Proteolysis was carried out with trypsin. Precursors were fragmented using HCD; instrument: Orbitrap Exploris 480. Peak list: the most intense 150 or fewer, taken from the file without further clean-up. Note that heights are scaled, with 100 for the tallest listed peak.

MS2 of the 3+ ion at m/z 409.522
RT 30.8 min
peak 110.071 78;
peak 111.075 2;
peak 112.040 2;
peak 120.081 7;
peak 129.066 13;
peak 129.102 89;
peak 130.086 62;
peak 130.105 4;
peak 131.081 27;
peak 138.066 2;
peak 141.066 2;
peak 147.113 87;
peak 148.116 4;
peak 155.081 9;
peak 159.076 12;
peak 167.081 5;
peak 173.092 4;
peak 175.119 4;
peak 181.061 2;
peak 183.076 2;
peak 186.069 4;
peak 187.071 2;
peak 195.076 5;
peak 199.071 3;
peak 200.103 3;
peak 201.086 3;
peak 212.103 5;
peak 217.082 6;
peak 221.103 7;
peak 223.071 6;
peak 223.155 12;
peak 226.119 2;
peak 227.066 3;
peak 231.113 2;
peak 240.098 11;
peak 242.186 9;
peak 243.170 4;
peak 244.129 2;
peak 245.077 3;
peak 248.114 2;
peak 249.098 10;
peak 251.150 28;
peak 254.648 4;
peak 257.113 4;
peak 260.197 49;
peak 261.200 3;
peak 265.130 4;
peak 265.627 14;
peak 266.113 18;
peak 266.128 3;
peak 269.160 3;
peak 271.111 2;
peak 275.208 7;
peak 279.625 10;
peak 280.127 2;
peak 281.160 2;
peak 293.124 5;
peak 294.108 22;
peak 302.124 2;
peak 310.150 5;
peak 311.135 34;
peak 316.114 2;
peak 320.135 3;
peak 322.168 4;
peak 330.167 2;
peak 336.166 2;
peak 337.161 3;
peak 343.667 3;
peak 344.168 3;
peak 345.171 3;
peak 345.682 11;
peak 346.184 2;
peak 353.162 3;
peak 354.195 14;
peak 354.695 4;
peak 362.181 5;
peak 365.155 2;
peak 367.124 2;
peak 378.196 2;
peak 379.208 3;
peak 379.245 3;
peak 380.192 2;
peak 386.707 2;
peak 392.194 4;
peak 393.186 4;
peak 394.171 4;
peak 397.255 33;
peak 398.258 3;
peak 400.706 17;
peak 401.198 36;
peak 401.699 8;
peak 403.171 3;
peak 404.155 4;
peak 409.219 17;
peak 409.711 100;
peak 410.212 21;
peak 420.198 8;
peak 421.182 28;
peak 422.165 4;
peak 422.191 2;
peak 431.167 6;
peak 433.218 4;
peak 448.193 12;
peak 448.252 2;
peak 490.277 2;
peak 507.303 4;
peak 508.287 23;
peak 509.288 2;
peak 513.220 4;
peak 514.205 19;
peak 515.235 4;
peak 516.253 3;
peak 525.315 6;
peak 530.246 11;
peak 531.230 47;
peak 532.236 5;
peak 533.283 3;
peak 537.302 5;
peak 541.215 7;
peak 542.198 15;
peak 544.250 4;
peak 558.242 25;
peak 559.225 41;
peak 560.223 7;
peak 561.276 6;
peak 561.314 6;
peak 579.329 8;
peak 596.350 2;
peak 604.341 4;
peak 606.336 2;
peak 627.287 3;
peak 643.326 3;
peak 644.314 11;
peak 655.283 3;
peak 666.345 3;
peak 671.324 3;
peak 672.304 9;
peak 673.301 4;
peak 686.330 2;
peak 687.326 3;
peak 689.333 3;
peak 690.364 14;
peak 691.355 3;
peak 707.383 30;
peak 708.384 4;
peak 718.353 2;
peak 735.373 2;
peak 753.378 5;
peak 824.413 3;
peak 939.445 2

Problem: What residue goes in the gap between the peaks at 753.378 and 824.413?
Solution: Difference 71.035, in line with alanine (A) (residue mass 71.037).

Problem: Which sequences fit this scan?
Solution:
1. SAEDASEFDKK 99%

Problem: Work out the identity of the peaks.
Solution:
| m/z | ion |
|---|---|
| 147.113 | y1 |
| 275.208 | y2 |
| 537.302 | y4 |
| 666.345 | y5 |
| 753.378 | y6 |
| 824.413 | y7 |
| 939.445 | y8 |
| 159.076 | b2 |
| 129.102 | y1-18 |
| 130.086 | y1-17 |
| 735.373 | y6-18 |
| 141.066 | b2-18 |
| 131.081 | a2 |
| 120.081 | Imm-F |
| 130.105 | y1-18 M+1 |
| 148.116 | y1 M+1 |

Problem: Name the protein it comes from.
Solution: Protein disulfide-isomerase (HID58_081513, A0ABQ7Y7Y7, Brassica napus), residues 152 to 162 (other genes whose proteins hold it: 1).

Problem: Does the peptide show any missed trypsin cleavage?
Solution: Missed cleavage count: 1; located after K10.

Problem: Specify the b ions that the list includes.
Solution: b2.

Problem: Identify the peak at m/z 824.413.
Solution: The annotation at m/z 824.413 is y7, which stands for the last 7 residues (ASEFDKK), charge 1+.